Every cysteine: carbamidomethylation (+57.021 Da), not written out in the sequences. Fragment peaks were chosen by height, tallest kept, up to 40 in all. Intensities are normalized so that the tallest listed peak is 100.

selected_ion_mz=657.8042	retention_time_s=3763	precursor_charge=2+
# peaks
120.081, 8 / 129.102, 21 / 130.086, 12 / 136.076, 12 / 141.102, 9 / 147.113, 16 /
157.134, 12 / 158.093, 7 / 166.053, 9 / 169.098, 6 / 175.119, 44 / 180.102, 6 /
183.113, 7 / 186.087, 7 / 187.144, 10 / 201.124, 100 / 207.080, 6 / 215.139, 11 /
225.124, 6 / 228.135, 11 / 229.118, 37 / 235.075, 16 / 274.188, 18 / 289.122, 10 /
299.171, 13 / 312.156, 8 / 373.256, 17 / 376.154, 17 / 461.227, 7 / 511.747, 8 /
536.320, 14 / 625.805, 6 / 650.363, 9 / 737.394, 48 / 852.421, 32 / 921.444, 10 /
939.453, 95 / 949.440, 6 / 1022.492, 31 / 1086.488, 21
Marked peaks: 136.08 = Imm-Y, 158.09 = y1-NH3, 175.12 = y1, 201.12 = a2, 207.08 = M[Oxidation]S-CO internal, 229.12 = b2, 235.08 = M[Oxidation]S internal, 274.19 = y2, 312.16 = b3-CH4SO, 373.26 = y3, 376.15 = b3, 461.23 = y8-H2O++, 536.32 = y4, 625.81 = prec-CH4SO++, 650.36 = y5, 737.39 = y6, 852.42 = y7, 921.44 = y8-H2O, 939.45 = y8, 1022.49 = y9-CH4SO, 1086.49 = y9
Top candidate: DIM[Oxidation]SDSNYVVR (99%)
PTMs: oxidation on M3 | Bond coverage: 9 of 10 | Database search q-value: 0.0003 | Protein match: Receptor-type tyrosine-protein kinase FLT3 (FLT3, P36888) | Organism: Homo sapiens | Precursor neutral mass: 1313.594 Da

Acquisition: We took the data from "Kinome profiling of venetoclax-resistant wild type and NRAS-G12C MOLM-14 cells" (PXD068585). The sample was prepared from Homo sapiens. Sample conditions: strain: MOLM-14; material: cells; genotype: NRAS G12C; extract: multiplexed kinase inhibitor bead enrichment. The protease used was trypsin. Setup: Q Exactive HF, HCD.